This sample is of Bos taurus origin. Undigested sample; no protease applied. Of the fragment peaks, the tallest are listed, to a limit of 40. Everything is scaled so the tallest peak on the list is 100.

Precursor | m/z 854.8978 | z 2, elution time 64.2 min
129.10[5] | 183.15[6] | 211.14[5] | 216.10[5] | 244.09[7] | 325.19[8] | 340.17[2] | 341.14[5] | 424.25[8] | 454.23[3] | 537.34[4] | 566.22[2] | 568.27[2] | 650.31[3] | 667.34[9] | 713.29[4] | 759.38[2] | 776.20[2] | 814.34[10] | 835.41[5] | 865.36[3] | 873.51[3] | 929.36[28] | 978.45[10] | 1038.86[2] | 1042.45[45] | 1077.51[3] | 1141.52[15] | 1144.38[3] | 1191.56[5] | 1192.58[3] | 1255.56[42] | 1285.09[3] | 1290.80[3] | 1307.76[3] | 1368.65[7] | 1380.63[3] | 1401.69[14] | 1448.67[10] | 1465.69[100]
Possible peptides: {"NEPINVIDTFEM[Oxidation]RD": 0.99}
Modifications: oxidation on M12
Molecular formula: C72H113N19O27S
Matched intensity: 90%
Protein match: Apolipoprotein B (APOB, E1BNR0)
Location: 2028-2041
Protein's organism: Bos taurus
Observed mass: 1707.781 Da
Order not shown by the fragments: N1-E2, E11-D14
Marked peaks: 566.22 (y4), 713.29 (y5), 814.34 (y6), 929.36 (y7), 1042.45 (y8), 1141.52 (y9), 1255.56 (y10), 1368.65 (y11), 1465.69 (y12), 244.09 (b2), 341.14 (b3), 454.23 (b4), 568.27 (b5), 667.34 (b6), 865.36 (y7-CH4SO), 978.45 (y8-CH4SO), 1077.51 (y9-CH4SO), 1191.56 (y10-CH4SO), 1401.69 (y12-CH4SO), 1448.67 (y12-NH3), 650.31 (b6-NH3), 216.10 (a2), 183.15 (internal-PI-CO), 211.14 (internal-PI), 325.19 (internal-PIN), 424.25 (internal-PINV), 537.34 (internal-PINVI)